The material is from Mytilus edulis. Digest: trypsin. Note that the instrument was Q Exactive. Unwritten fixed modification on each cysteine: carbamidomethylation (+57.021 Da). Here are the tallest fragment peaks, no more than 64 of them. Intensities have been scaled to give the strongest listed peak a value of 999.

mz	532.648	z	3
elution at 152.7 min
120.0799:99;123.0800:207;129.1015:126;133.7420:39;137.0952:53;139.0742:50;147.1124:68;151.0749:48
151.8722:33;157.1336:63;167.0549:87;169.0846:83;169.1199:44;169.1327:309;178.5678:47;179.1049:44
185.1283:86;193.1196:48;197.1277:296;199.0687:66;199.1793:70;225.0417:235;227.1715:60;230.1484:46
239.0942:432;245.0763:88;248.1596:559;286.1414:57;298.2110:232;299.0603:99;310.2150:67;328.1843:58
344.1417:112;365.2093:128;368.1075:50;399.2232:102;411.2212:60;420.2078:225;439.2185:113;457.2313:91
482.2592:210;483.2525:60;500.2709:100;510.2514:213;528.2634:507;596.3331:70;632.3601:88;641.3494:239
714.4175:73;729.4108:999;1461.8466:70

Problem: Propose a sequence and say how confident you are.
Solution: EDVLAIILPVLGDTK
Est. probability: 0.99

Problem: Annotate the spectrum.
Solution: 129.1015: y1-H2O, 147.1124: y1, 157.1336: int(LA-CO), 169.1327: int(PV-CO), 185.1283: int(LA), 197.1277: int(PV), 230.1484: y2-H2O, 245.0763: b2, 248.1596: y2, 286.1414: int(LGD), 298.2110: int(LAI), 328.1843: int(DVL), 344.1417: b3, 365.2093: y7²⁺, 399.2232: int(DVLA), 420.2078: y4, 439.2185: b4-H2O, 457.2313: b4, 482.2592: int(PVLGD), 500.2709: a5, 510.2514: b5-H2O, 528.2634: b5, 632.3601: y6, 641.3494: b6, 729.4108: y7

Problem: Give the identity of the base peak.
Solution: m/z 729.4108 is y7: the last 7 residues (PVLGDTK), charge 1+.

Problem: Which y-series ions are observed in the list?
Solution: y1, y2, y4, y6 and y7.

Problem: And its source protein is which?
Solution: 26S proteasome non-ATPase regulatory subunit 2 (MEDL_37370, A0A8S3T0I4), residues 479 to 493.

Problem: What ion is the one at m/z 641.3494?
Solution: Ion b6 is the peak at m/z 641.3494: the first 6 residues (EDVLAI), charge 1+.